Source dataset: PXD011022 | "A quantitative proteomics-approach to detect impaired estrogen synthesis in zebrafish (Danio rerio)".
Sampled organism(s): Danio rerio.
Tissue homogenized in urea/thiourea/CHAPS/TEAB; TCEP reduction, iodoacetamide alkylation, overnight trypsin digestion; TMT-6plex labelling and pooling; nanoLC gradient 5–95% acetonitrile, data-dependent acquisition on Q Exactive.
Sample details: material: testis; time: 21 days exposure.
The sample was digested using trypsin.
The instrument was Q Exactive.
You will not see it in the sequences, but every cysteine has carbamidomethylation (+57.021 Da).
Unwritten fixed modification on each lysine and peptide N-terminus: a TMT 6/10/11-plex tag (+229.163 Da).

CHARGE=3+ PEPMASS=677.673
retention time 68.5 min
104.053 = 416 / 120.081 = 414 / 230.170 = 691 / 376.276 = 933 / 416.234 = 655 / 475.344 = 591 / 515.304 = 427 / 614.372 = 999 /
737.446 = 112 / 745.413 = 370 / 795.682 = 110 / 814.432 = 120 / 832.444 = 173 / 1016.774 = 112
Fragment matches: 376.28 (y1); 475.34 (y2); 737.45 (y4); 416.23 (b2); 515.30 (b3); 614.37 (b4); 745.41 (b5); 832.44 (b6); 814.43 (b6-H2O); 104.05 (imm(M)); 120.08 (imm(F)); 230.17 (intact tag)
Leading candidate: ADVVMSMDSEDFVK
Match confidence: 0.99
Alternatives: nothing close
Molecular formula: C82[13C]8H145N17[15N]2O29S2
Matched intensity: 96%
Cleavages seen: 8 of 13
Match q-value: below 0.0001
Organism: Danio rerio
Neutral mass: 2029.997 Da